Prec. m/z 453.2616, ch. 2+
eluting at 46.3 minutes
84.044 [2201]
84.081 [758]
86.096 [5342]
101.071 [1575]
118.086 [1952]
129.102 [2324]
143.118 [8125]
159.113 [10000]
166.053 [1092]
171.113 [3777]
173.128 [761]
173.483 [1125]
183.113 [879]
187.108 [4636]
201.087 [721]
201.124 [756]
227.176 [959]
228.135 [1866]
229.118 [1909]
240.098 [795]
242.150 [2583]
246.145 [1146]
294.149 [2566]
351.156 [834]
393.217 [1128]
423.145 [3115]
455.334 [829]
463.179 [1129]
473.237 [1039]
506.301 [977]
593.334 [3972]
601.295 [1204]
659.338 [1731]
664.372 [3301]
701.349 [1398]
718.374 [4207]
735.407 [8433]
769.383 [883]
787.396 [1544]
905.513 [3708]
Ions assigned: 166.053: y1+ +M[Oxidation], 294.149: y2+ +K, 393.217: y3+ +V, 506.301: y4+ +L, 593.334: y5+ +S, 664.372: y6+ +A, 735.407: y7+ +A, 171.113: b2+ +GI, 242.150: b3+ +A, 718.374: y7-NH3+, 143.118: a2+, 905.513: p+, 173.128: SL-CO internal, 183.113: SL-H2O internal, 201.124: SL internal, 84.081: imm K-NH3, 86.096: imm L/I
Suggested sequence: GIAASLVKM[Oxidation]
Probability: 0.99
Other contenders: none found
Molecular formula: C39H72N10O12S | Share of listed intensity explained: 54% | Bonds covered: 7 of 8 | From protein: NADH dehydrogenase [ubiquinone] 1 alpha subcomplex subunit 11 (NDUFA11, Q86Y39)

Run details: The material is from Homo sapiens. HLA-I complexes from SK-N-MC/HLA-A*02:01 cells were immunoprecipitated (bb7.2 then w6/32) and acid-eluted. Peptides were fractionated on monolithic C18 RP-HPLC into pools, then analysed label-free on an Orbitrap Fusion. Conditions of this sample: run type: fraction series; strain: SK-N-MC expressing HLA-A*02:01; material: cells; health: Ewing sarcoma; treatment: untreated; extract: HLA class I peptides (bb7.2 immunoprecipitation); fraction: 3. These peptides were analyzed without prior protease digestion. Instrument for these spectra: Orbitrap Fusion.